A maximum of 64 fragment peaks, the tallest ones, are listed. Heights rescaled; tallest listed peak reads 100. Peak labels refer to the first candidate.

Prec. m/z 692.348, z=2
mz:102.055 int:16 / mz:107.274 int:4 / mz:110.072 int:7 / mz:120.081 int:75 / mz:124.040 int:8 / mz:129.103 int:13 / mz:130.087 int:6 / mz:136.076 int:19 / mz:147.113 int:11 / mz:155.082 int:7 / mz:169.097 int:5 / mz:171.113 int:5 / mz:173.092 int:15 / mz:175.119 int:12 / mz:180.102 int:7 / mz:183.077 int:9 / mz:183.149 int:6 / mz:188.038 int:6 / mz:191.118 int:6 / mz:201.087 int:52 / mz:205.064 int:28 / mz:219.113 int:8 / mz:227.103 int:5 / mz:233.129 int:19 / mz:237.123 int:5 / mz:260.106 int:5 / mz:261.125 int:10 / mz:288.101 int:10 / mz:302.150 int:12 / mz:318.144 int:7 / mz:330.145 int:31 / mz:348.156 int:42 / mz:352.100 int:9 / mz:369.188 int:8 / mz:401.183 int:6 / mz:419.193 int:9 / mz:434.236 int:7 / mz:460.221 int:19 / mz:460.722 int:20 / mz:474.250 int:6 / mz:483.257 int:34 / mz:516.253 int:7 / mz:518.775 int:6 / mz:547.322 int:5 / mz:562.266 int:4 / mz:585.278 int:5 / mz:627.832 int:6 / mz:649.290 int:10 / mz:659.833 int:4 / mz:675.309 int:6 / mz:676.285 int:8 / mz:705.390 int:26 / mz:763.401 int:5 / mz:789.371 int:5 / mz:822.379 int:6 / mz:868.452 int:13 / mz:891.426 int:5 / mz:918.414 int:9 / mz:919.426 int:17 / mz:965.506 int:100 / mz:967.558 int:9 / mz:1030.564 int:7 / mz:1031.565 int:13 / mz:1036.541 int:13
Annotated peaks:
- 175.119: y1 +R
- 434.236: y4 +TSA
- 547.322: y5 +I
- 705.390: y7 +GT
- 868.452: y8 +Y
- 965.506: y9 +P
- 483.257: y9^2+
- 1036.541: y10 +A
- 518.775: y10^2+
- 627.832: y12^2+ +AF
- 201.087: b2 +EA
- 348.156: b3 +F
- 419.193: b4 +A
- 474.250: y9-18^2+
- 183.077: b2-18
- 330.145: b3-18
- 401.183: b4-18
- 102.055: a1
- 173.092: a2
- 169.097: int AP
- 191.118: int AF-28
- 219.113: int AF
- 233.129: int PY-28
- 261.125: int PY
- 318.144: int PYG
- 120.081: immonium F
- 136.076: immonium Y
Ranked matches: {"EAFAPYGTITSAR": "99%"}
Elemental formula: C62H94N16O20 | Cleavages seen: 9 of 12 | Species: Ectocarpus siliculosus | Precursor neutral mass: 1382.681 Da

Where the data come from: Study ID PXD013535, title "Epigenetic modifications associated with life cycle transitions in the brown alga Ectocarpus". In terms of species, the sample is from Ectocarpus siliculosus. Recorded for this sample: strain: Ec32; material: histones from isolated nuclei; extract: acid-extracted histones, SDS-PAGE gel band, protease digest. Proteolysis was carried out with trypsin. Fragmentation was carried out by HCD, with Q Exactive HF-X as the instrument.